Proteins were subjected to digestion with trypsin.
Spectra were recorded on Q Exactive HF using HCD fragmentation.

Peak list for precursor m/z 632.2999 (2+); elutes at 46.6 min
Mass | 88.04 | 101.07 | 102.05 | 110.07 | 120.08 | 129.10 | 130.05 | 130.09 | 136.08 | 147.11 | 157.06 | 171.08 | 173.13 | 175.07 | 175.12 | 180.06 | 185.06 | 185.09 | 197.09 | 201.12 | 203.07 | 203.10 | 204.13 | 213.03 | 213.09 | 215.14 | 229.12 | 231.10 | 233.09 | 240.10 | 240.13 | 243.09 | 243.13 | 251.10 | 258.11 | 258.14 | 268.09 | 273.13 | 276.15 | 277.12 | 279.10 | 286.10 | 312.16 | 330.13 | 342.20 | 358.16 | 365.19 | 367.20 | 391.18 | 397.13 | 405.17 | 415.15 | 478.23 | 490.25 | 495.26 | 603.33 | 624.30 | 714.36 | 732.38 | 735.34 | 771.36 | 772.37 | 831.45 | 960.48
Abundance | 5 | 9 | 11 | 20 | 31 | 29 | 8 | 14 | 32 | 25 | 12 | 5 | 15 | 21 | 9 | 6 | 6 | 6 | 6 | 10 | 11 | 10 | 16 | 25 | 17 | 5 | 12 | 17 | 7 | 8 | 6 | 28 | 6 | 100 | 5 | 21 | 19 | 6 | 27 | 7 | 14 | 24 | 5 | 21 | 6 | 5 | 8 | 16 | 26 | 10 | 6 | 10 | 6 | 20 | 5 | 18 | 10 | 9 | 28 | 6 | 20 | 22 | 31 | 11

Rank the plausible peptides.
DSTEVEIVDEK
Est. probability: 99%

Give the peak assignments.
831.45 [y7] | 129.10 [y1-18] | 732.38 [y6] | 276.15 [y2] | 391.18 [y3] | 147.11 [y1] | 286.10 [b3-18] | 258.14 [y2-18] | 175.07 [a2] | 490.25 [y4] | 603.33 [y5] | 130.09 [y1-17] | 102.05 [imm(E)] | 960.48 [y8] | 203.07 [b2] | 415.15 [b4-18] | 714.36 [y6-18] | 342.20 [internal VEI] | 185.06 [b2-18] | 358.16 [internal EVE] | 88.04 [a1]

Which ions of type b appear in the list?
b2.

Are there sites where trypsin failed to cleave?
Missed sites: 0.

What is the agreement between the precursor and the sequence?
The calculated value is m/z 632.3012, and the resulting error is -2.0 ppm.

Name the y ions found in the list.
y1, y2, y3, y4, y5, y6, y7 and y8.